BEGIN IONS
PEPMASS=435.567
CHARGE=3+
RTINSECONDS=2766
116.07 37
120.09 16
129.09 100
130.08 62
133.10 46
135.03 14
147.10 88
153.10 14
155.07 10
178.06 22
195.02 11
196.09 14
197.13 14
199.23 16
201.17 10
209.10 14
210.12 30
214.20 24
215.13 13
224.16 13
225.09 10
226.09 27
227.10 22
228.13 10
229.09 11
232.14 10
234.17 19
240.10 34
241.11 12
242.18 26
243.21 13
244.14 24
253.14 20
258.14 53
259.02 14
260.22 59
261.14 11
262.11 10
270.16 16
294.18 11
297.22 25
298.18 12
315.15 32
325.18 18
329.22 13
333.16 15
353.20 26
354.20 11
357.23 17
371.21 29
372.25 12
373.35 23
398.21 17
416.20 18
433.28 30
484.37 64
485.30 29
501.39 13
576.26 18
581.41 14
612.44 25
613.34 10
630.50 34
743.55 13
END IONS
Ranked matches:
  DKATC(cam)VEQILK - 99%
Formula: C55H97N15O19S | Share of listed intensity explained: 38% | Backbone bonds with an ion: 9 of 10 | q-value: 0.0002 | Neutral mass: 1303.679 Da
Assignments:
| m/z | ion |
|---|---|
| 129.09 | y1-H2O+ |
| 147.10 | y1+ |
| 484.37 | y4-NH3+ |
| 260.22 | y2+ |
| 630.50 | y5+ |
| 315.15 | b3+ |
| 485.30 | y4-NH3+ isotope |
| 226.09 | b2-H2O+ |
| 242.18 | y2-H2O+ |
| 244.14 | b2+ |
| 373.35 | y3+ |
| 576.26 | b5+ |
| 416.20 | b4+ |
| 398.21 | b4-H2O+ |
| 501.39 | y4+ |

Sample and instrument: Proteins were cut into peptides with trypsin. The fragments were produced by HCD. MS2 resolution: low (0.5 m/z tolerance).